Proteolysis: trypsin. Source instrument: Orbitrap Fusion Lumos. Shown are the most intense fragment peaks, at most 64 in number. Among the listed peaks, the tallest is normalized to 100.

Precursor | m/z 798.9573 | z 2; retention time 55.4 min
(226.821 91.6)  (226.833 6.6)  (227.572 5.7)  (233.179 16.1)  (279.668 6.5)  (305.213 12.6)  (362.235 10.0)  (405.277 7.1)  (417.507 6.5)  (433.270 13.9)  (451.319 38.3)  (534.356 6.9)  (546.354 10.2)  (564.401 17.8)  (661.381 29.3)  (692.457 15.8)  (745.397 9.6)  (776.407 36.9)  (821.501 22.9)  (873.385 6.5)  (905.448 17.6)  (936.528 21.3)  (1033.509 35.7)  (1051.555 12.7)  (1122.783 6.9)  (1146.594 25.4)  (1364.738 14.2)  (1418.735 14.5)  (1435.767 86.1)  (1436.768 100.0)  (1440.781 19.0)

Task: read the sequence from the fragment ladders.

The precursor ion at m/z 798.9573 carries charge 2+, so its neutral mass is 1595.900 Da.

y ladder, starting at 19.018 for water plus a proton, read from the C-terminus:
y1 451.319: +432.301 = K(+304.21)
y2 564.401: +113.082 = L/I
y3 692.457: +128.056 = Q
y4 821.501: +129.044 = E
y5 936.528: +115.027 = D
y6 1051.555: +115.027 = D
From the final y ion to the whole peptide (MH+): 545.35 = maybe L/I + Q, after taking off the terminal +304.21; order not shown

b series, read from the N-terminus, beginning at a proton (1.007):
b1 362.235: +361.228 = G with the terminal +304.21
b2 433.270: +71.035 = A
b3 546.354: +113.084 = L/I
b4 661.381: +115.027 = D
b5 776.407: +115.026 = D
b6 905.448: +129.041 = E
b7 1033.509: +128.061 = Q
b8 1146.594: +113.085 = L/I
How far from the last b ion to MH+ minus water? 432.30 = K(+304.21)

With a calculated mass of 1595.902 Da, [TMTpro]-GALDDEQLK[TMTpro] is the matched peptide. Caveat: nothing in these steps tells L from I.

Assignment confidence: 99%
Labelled peaks: y1 = 451.319, b5 = 776.407, b7 = 1033.509, b4 = 661.381, b8 = 1146.594, y4 = 821.501, y5 = 936.528, y2 = 564.401, b6 = 905.448, y3 = 692.457, b2 = 433.270, y6 = 1051.555, intact tag = 305.213, b3 = 546.354, b1 = 362.235, a2 = 405.277